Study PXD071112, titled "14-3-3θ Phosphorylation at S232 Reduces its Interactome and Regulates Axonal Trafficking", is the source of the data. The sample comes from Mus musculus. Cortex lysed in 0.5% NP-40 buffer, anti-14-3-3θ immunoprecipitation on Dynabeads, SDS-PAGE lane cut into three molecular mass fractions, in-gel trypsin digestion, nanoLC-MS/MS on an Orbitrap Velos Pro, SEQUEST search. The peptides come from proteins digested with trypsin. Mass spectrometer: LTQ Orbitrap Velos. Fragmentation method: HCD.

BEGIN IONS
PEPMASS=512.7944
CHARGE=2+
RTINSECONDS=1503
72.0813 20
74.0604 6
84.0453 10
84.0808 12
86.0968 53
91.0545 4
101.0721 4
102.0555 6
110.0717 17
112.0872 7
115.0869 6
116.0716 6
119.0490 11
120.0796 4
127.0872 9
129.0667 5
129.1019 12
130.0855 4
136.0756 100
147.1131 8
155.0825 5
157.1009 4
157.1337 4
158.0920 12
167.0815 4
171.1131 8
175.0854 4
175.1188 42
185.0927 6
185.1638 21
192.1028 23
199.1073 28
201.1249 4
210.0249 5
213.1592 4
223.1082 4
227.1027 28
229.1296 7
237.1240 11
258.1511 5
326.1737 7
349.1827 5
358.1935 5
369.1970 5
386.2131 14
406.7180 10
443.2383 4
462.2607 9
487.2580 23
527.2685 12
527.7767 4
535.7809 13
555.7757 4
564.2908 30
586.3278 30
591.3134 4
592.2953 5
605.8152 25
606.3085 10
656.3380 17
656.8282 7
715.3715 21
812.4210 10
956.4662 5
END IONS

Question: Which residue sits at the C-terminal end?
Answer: That is arginine (R).

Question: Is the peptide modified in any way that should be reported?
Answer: No modification to report.

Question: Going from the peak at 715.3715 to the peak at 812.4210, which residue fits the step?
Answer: The separation is 97.0495, consistent with proline (P) at residue mass 97.0528.

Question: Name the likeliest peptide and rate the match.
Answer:
1) VLPEVTPNR (high)

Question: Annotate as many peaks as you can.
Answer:
72.08  imm. V
74.06  imm. T
84.05  imm. E-18
86.10  imm. L/I
102.06  imm. E
112.09  imm. R-17
158.09  y1-17
175.12  y1
185.16  a2
213.16  b2
349.18  y6-18^2+
358.19  y6^2+
386.21  y3
406.72  y7^2+
487.26  y4
586.33  y5
715.37  y6
812.42  y7

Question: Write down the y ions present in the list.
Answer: y1, y3, y4, y5, y6 and y7.